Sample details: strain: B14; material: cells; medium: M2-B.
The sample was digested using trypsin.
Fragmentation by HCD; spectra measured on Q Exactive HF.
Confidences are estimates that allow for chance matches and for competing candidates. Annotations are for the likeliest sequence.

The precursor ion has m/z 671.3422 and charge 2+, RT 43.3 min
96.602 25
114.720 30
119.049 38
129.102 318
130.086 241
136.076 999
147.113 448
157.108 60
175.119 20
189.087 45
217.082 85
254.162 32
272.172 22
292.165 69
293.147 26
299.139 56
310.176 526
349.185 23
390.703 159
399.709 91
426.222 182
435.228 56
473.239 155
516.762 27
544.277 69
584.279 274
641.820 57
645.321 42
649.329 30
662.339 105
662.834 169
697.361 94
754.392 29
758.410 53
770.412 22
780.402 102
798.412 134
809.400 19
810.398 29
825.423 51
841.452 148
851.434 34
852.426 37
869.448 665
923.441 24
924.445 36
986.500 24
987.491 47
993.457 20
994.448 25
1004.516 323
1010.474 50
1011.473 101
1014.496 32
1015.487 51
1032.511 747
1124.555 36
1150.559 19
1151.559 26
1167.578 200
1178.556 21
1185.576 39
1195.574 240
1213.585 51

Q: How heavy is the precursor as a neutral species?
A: The calculation (m/z − 1.00728) × 2 returns 1340.670 Da.

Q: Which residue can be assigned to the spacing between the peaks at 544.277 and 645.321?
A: The peaks are 101.044 apart, matching threonine (T) with residue mass 101.048.

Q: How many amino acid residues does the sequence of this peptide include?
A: 11 amino acid residues.

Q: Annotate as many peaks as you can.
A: [(147.113, "y_1"), (310.176, "y_2"), (473.239, "y_3"), (544.277, "y_4"), (645.321, "y_5"), (758.410, "y_6"), (1185.576, "y_10"), (254.162, "b_2"), (584.279, "b_5"), (697.361, "b_6"), (349.185, "b_6^2"), (798.412, "b_7"), (399.709, "b_7^2"), (869.448, "b_8"), (435.228, "b_8^2"), (1032.511, "b_9"), (516.762, "b_9^2"), (1195.574, "b_10"), (129.102, "y_1-H2O"), (130.086, "y_1-NH3"), (292.165, "y_2-H2O"), (293.147, "y_2-NH3"), (1167.578, "y_10-H2O"), (780.402, "b_7-H2O"), (390.703, "b_7-H2O^2"), (851.434, "b_8-H2O"), (852.426, "b_8-NH3"), (426.222, "b_8-H2O^2"), (1014.496, "b_9-H2O"), (1015.487, "b_9-NH3"), (1178.556, "b_10-NH3"), (770.412, "a_7"), (841.452, "a_8"), (1004.516, "a_9"), (662.339, "precursor-H2O^2"), (662.834, "precursor-NH3^2"), (136.076, "imm. Y")]

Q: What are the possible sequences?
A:
  RPTNDITAYYK | 99%

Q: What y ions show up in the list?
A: y1, y2, y3, y4, y5, y6 and y10.

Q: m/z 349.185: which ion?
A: m/z 349.185 is b_6^2: the first 6 residues (RPTNDI), charge 2+.